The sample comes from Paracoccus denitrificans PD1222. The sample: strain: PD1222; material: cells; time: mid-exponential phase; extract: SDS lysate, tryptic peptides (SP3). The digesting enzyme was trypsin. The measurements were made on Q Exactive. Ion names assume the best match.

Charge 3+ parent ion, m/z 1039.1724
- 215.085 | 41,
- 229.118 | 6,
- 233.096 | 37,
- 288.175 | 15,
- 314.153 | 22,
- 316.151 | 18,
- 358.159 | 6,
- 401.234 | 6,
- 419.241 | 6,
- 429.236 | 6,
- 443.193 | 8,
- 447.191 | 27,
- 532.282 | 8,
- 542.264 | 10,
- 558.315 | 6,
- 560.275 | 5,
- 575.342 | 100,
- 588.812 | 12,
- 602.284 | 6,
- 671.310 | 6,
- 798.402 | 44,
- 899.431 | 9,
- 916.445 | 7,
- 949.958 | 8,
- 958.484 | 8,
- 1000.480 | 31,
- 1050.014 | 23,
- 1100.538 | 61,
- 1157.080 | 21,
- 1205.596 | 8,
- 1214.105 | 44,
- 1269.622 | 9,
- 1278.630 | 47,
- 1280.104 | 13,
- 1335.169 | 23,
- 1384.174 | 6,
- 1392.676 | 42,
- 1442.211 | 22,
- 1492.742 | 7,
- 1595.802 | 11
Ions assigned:
- 575.342: y4
- 288.175: y4^2+
- 588.812: y9^2+
- 1595.802: y13
- 798.402: y13^2+
- 899.431: y15^2+
- 949.958: y16^2+
- 1000.480: y17^2+
- 1050.014: y18^2+
- 1100.538: y19^2+
- 1157.080: y20^2+
- 1214.105: y21^2+
- 1278.630: y22^2+
- 1335.169: y23^2+
- 1392.676: y24^2+
- 1442.211: y25^2+
- 1492.742: y26^2+
- 233.096: b2
- 447.191: b4
- 560.275: b5
- 916.445: b8
- 558.315: y4-NH3
- 1205.596: y21-NH3^2+
- 1269.622: y22-H2O^2+
- 1384.174: y24-NH3^2+
- 215.085: b2-H2O
- 314.153: b3-H2O
- 542.264: b5-H2O
- 671.310: b6-H2O
- 532.282: a5
- 229.118: int. DL
- 316.151: int. TVD
- 358.159: int. DLE
- 429.236: int. TVDL
- 602.284: int. PFELD
Matches:
#1 MTVDLENLTVTTSDGQSFPFELDPFRR [99%]
Mods: none
Calculated monoisotopic mass: 3114.4968 Da
Precursor error: -0.5 ppm
Matched intensity: 95%
Cleavages seen: 15 of 26
Order not shown by the fragments: S13-D14, G15-F18, P19-D23, P24-R27